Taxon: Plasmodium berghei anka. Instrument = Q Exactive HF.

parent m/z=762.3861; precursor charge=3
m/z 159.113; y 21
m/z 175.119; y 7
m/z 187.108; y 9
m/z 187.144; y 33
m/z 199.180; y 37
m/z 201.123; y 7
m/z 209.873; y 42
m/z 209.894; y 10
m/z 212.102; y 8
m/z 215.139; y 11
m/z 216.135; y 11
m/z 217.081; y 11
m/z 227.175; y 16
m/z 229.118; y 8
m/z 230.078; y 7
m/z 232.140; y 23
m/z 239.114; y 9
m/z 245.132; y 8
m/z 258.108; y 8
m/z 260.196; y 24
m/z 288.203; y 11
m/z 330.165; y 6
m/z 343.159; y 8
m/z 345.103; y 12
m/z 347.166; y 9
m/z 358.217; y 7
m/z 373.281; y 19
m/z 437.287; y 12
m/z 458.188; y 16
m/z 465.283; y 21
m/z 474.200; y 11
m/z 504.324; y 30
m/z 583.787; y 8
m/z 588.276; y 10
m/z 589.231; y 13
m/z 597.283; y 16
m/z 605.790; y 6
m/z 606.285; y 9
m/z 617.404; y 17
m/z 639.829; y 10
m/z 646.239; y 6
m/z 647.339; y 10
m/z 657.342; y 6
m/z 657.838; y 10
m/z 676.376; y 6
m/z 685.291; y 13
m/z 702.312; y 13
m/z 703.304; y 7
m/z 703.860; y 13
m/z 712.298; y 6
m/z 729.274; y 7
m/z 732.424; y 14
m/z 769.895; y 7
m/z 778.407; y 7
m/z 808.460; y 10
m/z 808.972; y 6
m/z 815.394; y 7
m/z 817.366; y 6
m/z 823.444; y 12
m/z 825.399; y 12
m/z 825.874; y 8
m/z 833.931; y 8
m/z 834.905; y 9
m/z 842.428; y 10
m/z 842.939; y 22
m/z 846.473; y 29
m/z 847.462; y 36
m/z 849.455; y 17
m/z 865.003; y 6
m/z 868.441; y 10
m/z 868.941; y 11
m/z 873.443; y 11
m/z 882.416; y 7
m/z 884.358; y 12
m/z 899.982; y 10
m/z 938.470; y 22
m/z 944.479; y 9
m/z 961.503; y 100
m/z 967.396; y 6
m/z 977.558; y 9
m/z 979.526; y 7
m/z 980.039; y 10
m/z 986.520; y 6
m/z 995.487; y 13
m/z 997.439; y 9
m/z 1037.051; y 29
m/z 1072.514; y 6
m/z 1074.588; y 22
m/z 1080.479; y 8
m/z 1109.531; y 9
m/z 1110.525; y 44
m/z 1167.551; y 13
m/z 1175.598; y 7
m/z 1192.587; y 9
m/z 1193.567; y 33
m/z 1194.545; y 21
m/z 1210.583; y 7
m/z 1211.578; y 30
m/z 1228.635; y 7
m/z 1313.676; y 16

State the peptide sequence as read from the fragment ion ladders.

Precursor m/z 762.3861 at 3+ works out to 2284.136 Da neutral mass.

In the y series, reading runs from the C-terminus and begins at water plus a proton (19.018):
y2 260.196: +241.178 = tentatively K + L/I, order unknown
y3 373.281: +113.085 = L/I
y4 504.324: +131.043 = M
y5 617.404: +113.080 = L/I
y6 732.424: +115.020 = D
y7 846.473: +114.049 = N
y8 961.503: +115.030 = D
y9 1074.588: +113.085 = L/I
From the last y ion to the intact peptide (MH+): 1210.56 = a gap (residues unknown)

b series, read from the N-terminus, starting from a proton (1.007):
b2 227.175: +226.168 = perhaps L/I + L/I
b4 465.283: +238.108 = tentatively H + T, order unknown
b6 676.376: +211.093 = tentatively N + P, order unknown
b7 823.444: +147.068 = F
b8 938.470: +115.026 = perhaps D
b9 995.487: +57.017 = G
b10 1110.525: +115.038 = perhaps D
b11 1211.578: +101.053 = T

Putting the steps together: [226.168][238.108][211.093]F[115.026]G[115.038]TLDNDLML[241.178]. This is not a full sequence. Leu and Ile weigh the same, so both are written L.

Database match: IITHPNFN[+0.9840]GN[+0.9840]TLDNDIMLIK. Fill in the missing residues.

- II: calculated 226.168, observed 226.168
- TH: calculated 238.107, observed 238.108
- PN: calculated 211.096, observed 211.093
- N[+0.9840]: calculated 115.027, observed 115.026
- N[+0.9840]: calculated 115.027, observed 115.038
- IK: calculated 241.179, observed 241.178
Peptide mass: 2284.141 Da (calculated).

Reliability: 95%
Fragment matches: y3^2 187.144, a2 199.180, internal-LD-CO 201.123, internal-PN 212.102, internal-IT 215.139, internal-N[+0.9840]T 217.081, b2 227.175, internal-LD 229.118, internal-DN 230.078, internal-TH 239.114, internal-IM 245.132, y2 260.196, internal-N[+0.9840]TL 330.165, internal-LDN 343.159, internal-DND 345.103, internal-IML 358.217, y3 373.281, a4 437.287, internal-LDND 458.188, b4 465.283, internal-PNFN[+0.9840] 474.200, y4 504.324, b11-H2O^2 597.283, b11^2 606.285, y5 617.404, internal-PNFN[+0.9840]GN[+0.9840] 646.239, b6 676.376, y6 732.424, b7 823.444, b15-H2O^2 825.874, y7 846.473, b16-H2O^2 882.416, b8 938.470, y8-NH3 944.479, y8 961.503, b9 995.487, y9 1074.588, b10 1110.525, b11-H2O 1193.567, b11-NH3 1194.545, b11 1211.578